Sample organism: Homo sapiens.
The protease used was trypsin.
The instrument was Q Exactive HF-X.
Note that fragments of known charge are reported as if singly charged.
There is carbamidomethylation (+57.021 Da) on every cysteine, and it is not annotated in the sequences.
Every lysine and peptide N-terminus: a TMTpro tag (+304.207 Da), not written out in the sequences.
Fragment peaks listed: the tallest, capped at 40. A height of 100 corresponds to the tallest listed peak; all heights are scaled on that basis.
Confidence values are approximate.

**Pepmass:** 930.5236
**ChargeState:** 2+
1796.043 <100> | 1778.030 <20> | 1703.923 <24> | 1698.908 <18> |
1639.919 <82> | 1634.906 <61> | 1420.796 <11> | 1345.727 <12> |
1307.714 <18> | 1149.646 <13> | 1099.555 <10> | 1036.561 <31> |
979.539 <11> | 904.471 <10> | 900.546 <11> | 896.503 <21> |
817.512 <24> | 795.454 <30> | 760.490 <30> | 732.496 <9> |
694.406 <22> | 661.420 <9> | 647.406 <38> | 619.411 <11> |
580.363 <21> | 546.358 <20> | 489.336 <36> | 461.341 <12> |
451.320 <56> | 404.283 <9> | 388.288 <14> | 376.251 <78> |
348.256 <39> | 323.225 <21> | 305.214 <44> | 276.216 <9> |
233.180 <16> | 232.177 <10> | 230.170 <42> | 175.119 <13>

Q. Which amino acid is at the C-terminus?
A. Lysine, symbol K.

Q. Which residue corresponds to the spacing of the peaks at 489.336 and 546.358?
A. Taking the difference yields 57.022, in agreement with glycine (G), residue mass 57.021.

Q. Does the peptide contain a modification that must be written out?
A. Yes, oxidation on M7.

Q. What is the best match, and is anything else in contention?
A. ALGTLGM(ox)TTNEK
Posterior probability: 99%

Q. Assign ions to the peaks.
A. 305.21: intact tag, 348.26: a1+, 376.25: b1+, 451.32: y1+, 461.34: a2+, 489.34: b2+, 546.36: b3+, 580.36: y2+, 619.41: a4+, 647.41: b4+, 694.41: y3+, 732.50: a5+, 760.49: b5+, 795.45: y4+, 817.51: b6+, 896.50: y5+, 900.55: b7-CH4SO+, 979.54: y6-CH4SO+, 1036.56: y7-CH4SO+, 1149.65: y8-CH4SO+, 1307.71: y10-CH4SO+, 1345.73: b11-CH4SO+, 1420.80: y11-CH4SO+

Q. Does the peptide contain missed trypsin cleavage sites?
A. Missed sites: 0.

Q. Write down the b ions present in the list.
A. b1, b2, b3, b4, b5 and b6.